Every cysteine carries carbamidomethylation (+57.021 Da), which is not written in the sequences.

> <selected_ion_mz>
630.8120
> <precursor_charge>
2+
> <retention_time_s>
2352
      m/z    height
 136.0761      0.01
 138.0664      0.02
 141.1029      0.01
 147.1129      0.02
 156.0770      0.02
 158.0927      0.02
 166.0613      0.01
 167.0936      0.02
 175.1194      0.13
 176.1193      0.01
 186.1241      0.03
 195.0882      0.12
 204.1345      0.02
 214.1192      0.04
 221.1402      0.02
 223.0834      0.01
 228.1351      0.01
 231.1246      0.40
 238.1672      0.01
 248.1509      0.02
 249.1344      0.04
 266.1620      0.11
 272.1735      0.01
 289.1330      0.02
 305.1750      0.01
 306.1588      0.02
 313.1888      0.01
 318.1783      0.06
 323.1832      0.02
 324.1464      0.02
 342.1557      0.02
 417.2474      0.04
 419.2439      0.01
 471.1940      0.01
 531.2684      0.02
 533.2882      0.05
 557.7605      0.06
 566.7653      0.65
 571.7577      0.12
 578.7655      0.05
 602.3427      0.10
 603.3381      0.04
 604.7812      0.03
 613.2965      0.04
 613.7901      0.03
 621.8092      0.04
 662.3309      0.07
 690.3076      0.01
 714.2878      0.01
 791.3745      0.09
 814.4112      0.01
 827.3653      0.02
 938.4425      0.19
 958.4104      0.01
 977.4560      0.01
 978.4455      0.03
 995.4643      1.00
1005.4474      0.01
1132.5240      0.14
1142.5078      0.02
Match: KHGFEENLMR (very high)
Modifications: none | Calculated monoisotopic mass: 1259.6081 Da | Error: +1.1 ppm | Share of listed intensity explained: 69% | Backbone bonds with an ion: 9 of 9 | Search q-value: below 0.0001 | Precursor neutral mass: 1259.609 Da | Order taken from the database: none
Fragment assignments:
- 158.0927: y1-NH3
- 167.0936: int(HG-CO)
- 175.1194: y1
- 195.0882: int(HG)
- 228.1351: int(NL)
- 238.1672: a2
- 248.1509: b2-H2O
- 249.1344: b2-NH3
- 266.1620: b2
- 289.1330: y2-NH3
- 305.1750: b3-H2O
- 306.1588: y2
- 323.1832: b3
- 342.1557: int(HGF)
- 419.2439: y3
- 533.2882: y4
- 557.7605: y9-H2O^2
- 566.7653: y9^2
- 621.8092: parent-H2O^2
- 662.3309: y5
- 791.3745: y6
- 938.4425: y7
- 977.4560: y8-H2O
- 978.4455: y8-NH3
- 995.4643: y8
- 1132.5240: y9

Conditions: Material from Bombyx mori was analysed. Experimental condition: material: whole animal; time: pupa, day 3 post-pupation; stage: pupa. Protein digestion was performed with trypsin. Run on Orbitrap Exploris 480, fragmented with HCD.